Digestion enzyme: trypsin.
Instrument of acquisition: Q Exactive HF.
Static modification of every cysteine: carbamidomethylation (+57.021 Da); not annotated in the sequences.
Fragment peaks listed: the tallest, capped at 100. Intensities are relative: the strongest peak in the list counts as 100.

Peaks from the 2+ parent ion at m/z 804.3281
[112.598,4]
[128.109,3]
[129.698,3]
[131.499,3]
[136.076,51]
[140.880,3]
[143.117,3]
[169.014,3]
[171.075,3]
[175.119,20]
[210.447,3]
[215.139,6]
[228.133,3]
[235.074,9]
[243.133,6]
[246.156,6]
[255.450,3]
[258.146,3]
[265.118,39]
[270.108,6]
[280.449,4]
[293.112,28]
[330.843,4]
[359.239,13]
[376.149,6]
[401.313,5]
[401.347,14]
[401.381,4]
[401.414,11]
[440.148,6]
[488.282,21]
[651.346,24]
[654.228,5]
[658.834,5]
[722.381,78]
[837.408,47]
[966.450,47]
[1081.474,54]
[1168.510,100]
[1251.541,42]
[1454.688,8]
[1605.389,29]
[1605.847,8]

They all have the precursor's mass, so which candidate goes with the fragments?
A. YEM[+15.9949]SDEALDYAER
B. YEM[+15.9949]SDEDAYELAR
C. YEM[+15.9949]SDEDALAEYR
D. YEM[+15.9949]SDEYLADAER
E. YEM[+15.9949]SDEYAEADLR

B.

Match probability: 0.99
Assignments: Y immonium at 136.076; y1 at 175.119; internal EL-CO at 215.139; internal M[+15.9949]S at 235.074; internal EL at 243.133; y2 at 246.156; a2 at 265.118; b2 at 293.112; y3 at 359.239; b3-CH4SO at 376.149; b3 at 440.148; y4 at 488.282; y5 at 651.346; y6 at 722.381; y7 at 837.408; y8 at 966.450; y9 at 1081.474; y10 at 1168.510; y11-CH4SO at 1251.541